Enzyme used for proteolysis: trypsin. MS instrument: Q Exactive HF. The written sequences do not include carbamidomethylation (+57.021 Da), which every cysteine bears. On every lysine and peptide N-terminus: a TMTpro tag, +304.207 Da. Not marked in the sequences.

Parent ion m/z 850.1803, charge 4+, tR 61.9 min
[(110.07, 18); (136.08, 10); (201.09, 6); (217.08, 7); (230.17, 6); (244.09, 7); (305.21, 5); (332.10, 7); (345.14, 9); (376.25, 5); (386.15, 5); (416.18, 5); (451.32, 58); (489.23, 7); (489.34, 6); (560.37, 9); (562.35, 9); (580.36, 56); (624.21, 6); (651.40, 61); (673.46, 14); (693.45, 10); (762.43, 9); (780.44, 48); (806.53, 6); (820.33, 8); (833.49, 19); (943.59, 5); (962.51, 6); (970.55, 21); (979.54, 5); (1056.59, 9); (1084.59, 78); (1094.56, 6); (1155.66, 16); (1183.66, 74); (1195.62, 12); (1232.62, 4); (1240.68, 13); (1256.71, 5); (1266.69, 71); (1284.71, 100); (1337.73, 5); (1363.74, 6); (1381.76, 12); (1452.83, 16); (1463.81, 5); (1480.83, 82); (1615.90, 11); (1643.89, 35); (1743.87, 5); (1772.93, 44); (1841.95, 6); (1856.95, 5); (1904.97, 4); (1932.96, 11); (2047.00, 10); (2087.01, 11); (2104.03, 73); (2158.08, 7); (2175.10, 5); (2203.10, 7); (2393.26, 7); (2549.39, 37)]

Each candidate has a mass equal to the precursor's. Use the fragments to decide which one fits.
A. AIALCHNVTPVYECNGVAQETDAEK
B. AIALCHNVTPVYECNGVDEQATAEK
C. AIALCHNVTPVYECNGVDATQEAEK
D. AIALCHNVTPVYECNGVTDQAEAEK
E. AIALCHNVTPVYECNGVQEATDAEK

Candidate D, AIALCHNVTPVYECNGVTDQAEAEK.

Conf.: near certain
Labelled peaks: Imm-H 110.07; Imm-Y 136.08; AE internal 201.09; TD internal 217.08; DQ internal 244.09; intact tag 305.21; CNG internal 332.10; TDQ internal 345.14; b1 376.25; TDQA internal 416.18; y1 451.32; PVYE internal 489.23; b2 489.34; b3 560.37; y2-18 562.35; y2 580.36; y3 651.40; b4 673.46; y4-18 762.43; y4 780.44; b5 833.49; y6-17 962.51; b6 970.55; y6 979.54; a7 1056.59; b7 1084.59; y7 1094.56; a8 1155.66; b8 1183.66; y8 1195.62; a9 1256.71; b9-18 1266.69; b9 1284.71; b10-18 1363.74; b10 1381.76; a11 1452.83; b11-17 1463.81; b11 1480.83; a12 1615.90; b12 1643.89; b13 1772.93; a14 1904.97; b14 1932.96; b15 2047.00; b16-17 2087.01; b16 2104.03; a17 2175.10; b17 2203.10